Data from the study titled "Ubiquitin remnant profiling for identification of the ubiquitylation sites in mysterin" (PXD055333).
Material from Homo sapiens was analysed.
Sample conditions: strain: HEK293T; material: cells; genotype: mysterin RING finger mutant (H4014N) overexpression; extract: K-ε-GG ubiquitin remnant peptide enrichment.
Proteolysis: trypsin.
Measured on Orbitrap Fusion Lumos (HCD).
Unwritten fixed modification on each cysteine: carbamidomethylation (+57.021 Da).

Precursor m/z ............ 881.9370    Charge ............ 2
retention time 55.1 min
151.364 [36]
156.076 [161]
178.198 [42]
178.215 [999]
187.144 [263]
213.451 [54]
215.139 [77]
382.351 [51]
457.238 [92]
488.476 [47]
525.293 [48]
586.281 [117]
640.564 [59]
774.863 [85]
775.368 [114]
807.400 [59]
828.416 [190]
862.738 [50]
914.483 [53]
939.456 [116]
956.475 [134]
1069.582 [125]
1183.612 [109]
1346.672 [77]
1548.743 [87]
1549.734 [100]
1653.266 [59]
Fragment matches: 156.076 = y1, 187.144 = a2, 215.139 = b2, 457.238 = y4, 586.281 = y5, 774.863 = y12++, 775.368 = y12++ M+1, 807.400 = b7, 828.416 = y6, 939.456 = y7-NH3, 956.475 = y7, 1069.582 = y8, 1183.612 = y9, 1346.672 = y10, 1548.743 = y12, 1549.734 = y12 M+1
Best hit: TLSDYNIQK[+114.0429]ESTLH (0.99)
Elemental formula: C75H119N21O28
Theoretical neutral mass: 1761.8533 Da
Matched intensity: 56%
Neutral mass: 1761.859 Da
Cleavage: one end was not made by the enzyme